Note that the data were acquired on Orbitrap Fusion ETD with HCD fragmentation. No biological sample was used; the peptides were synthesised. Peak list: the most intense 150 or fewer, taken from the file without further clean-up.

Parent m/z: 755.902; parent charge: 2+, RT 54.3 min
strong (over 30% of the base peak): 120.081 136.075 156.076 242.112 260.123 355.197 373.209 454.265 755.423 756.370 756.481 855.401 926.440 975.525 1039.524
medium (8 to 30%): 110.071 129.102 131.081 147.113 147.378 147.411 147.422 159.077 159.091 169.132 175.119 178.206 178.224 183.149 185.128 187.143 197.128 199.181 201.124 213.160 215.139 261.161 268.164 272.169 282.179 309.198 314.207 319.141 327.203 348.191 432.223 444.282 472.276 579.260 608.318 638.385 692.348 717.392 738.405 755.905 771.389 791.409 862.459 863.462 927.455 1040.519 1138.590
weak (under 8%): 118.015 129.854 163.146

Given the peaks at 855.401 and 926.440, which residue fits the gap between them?
The gap amounts to 71.039; the matching residue is alanine (A) at residue mass 71.037.

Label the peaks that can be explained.
1039.524 → y8
926.440 → y7
355.197 → b4-H2O
242.112 → b3-H2O
373.209 → b4
855.401 → y6
260.123 → b3
156.076 → y1
454.265 → b5-H2O
975.525 → y8-CH4SO
136.075 → imm Y
472.276 → b5
444.282 → a5
348.191 → internal-LAY
1040.519 → y8 iso1
692.348 → y5
215.139 → internal-TL
319.141 → y2
213.160 → internal-LV
1138.590 → y9
579.260 → y4
110.071 → imm H
755.905 → parent++
791.409 → y6-CH4SO
187.143 → internal-TL-CO
432.223 → y3
185.128 → internal-LA
314.207 → internal-TLV
197.128 → internal-TL-H2O
927.455 → y7 iso1
638.385 → b7-H2O
159.077 → b2
131.081 → a2

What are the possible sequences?
SATLVLAYLM[+15.9949]LYH
ID confidence: 0.99

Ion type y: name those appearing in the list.
y1, y2, y3, y4, y5, y6, y7, y8 and y9.

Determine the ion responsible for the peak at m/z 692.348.
The peak at m/z 692.348 is assigned to y5, which represents the last 5 residues (LMLYH), charge 1+.

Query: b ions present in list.
b2, b3, b4 and b5.